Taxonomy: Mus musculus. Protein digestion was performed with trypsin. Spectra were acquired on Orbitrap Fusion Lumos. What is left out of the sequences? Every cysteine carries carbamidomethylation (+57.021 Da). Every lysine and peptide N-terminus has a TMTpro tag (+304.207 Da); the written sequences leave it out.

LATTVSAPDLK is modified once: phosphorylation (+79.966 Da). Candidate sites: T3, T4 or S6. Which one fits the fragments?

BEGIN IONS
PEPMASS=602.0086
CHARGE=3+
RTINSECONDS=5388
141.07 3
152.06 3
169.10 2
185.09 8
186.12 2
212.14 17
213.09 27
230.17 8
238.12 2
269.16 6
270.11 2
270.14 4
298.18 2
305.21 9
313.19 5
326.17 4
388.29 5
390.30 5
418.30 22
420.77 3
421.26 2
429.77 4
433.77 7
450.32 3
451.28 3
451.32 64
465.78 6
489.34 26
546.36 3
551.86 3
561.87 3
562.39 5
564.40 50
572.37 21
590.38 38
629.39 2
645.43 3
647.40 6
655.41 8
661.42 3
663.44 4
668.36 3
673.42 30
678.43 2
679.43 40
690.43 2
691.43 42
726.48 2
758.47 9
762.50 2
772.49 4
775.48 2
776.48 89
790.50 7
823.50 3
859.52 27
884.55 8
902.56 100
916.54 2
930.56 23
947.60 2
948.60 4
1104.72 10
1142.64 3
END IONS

S6 bears the modification, and the peptide is LATTVS(+79.97)APDLK. Agreement with b4 at 691.43 and b5 at 790.50 is found for S6 but not for T4. The modification must be on S6, not on T3, to fit b3 at 590.38, b4 at 691.43 and b5 at 790.50.

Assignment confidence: 0.99
Assignments:
451.32	y1
564.40	y2
679.43	y3
776.48	y4
418.30	b1
489.34	b2
590.38	b3
691.43	b4
790.50	b5
661.42	y3-H2O
758.47	y4-H2O
916.54	y6-H3PO4
572.37	b3-H2O
673.42	b4-H2O
772.49	b5-H2O
859.52	b6-H3PO4
930.56	b7-H3PO4
1142.64	b9-H3PO4
390.30	a1
562.39	a3
663.44	a4
762.50	a5
169.10	int. AP
185.09	int. PD-CO
213.09	int. PD
326.17	int. PDL
305.21	cleaved tag